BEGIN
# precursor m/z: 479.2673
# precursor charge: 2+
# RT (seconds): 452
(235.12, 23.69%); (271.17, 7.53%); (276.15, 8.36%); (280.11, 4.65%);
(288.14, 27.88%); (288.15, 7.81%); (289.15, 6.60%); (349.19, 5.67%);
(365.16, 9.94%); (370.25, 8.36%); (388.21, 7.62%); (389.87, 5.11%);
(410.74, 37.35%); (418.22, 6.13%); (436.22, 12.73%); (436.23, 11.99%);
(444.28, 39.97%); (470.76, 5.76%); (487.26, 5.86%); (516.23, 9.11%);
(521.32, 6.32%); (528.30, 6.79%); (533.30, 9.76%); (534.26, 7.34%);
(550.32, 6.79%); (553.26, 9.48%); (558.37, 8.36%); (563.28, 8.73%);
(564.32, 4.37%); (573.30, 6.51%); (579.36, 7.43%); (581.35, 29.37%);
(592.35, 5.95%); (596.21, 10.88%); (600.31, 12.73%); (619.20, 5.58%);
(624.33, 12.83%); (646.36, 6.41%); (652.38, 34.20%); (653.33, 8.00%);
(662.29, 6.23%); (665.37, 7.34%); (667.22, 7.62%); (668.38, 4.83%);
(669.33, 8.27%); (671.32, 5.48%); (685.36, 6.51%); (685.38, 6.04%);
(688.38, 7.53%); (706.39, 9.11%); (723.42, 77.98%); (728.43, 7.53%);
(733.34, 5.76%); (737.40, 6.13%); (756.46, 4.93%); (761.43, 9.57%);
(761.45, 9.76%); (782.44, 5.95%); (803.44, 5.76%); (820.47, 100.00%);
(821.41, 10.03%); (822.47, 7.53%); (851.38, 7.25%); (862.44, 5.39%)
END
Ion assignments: y4+ (444.28); y5+ +H (581.35); y6+ +A (652.38); y7+ +A (723.42); y8+ +P (820.47); y8++ (410.74); b2+ +HP (235.12); y2-NH3+ (271.17); y5-NH3+ (564.32); y7-NH3+ (706.39); y8-NH3+ (803.44); b3-H2O+ (288.14); b6-H2O+ (553.26); parent-NH3++ (470.76)
Hits:
  HPAAHGVLR [99%]
Mods: none
Precursor mass error: -10.8 ppm
Bonds covered: 5 of 8
Precursor neutral mass: 956.520 Da
Residues whose order the peaks leave open: G6-R9

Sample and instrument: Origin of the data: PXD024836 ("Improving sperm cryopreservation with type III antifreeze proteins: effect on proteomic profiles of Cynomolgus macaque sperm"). Sample conditions: organism: Macaca fascicularis; material: sperm. For digestion, trypsin was used. Measured on timsTOF Pro.